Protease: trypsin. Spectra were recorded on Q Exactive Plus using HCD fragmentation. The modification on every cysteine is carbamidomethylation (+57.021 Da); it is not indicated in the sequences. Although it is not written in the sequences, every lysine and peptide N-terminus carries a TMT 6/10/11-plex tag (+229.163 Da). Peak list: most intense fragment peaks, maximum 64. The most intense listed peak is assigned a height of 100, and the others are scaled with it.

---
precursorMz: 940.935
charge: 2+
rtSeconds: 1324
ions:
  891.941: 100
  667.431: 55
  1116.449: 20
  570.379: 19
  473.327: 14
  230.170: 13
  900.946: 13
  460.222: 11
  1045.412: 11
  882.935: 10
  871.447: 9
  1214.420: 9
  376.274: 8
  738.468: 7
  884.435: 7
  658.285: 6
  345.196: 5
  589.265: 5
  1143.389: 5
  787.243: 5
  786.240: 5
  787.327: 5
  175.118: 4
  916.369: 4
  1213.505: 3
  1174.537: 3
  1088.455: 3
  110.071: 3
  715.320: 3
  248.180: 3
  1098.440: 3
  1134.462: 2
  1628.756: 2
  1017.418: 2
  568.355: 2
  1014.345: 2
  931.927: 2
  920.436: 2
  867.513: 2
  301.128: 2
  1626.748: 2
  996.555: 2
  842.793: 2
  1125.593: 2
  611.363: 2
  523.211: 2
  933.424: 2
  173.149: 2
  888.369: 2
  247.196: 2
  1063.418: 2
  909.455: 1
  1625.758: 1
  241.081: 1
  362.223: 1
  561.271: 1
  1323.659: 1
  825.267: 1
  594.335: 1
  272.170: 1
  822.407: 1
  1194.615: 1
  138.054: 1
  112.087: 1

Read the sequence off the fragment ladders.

At charge 2+, a precursor m/z of 940.935 gives a neutral mass of 1879.855 Da.

y ions: C-terminus first, starting mass water plus a proton (19.018):
y1 376.274: +357.256 = K(+229.16)
y2 473.327: +97.053 = P
y3 570.379: +97.052 = P
y4 667.431: +97.052 = P
y5 738.468: +71.037 = A
y6 867.513: +129.045 = E
y7 996.555: +129.042 = E
y8 1125.593: +129.038 = E
Taking the last y ion from MH+ leaves 755.27 = a gap (residues unknown)

With a proton (1.007) as the starting point, the b ladder from the N-terminus reads:
b1 345.196: +344.189 = D with the terminal +229.16
b2 460.222: +115.026 = D
b3 589.265: +129.043 = E
b? 1014.345: +425.080 = a gap (residues unknown)
b? 1143.389: +129.044 = E
b? 1214.420: +71.031 = A

The complement of y 1125.593 lies 167.01 from b 589.265: S(+79.97)

The peptide DDES(ph)EEEAPPPK is the match, with a theoretical mass of 1879.849 Da.

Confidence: 0.99
Assigned peaks:
- 891.941: prec-H3PO4^2
- 667.431: y4
- 1116.449: b8-H3PO4
- 570.379: y3
- 473.327: y2
- 230.170: cleaved tag
- 460.222: b2
- 1045.412: b7-H3PO4
- 1214.420: b8
- 376.274: y1
- 738.468: y5
- 658.285: b4-H3PO4
- 345.196: b1
- 589.265: b3
- 1143.389: b7
- 787.327: b5-H3PO4
- 916.369: b6-H3PO4
- 1213.505: b9-H3PO4
- 1014.345: b6
- 931.927: prec-H2O^2
- 867.513: y6
- 996.555: y7
- 1125.593: y8
- 561.271: a3
- 1323.659: y10-H3PO4
- 1194.615: y9-H3PO4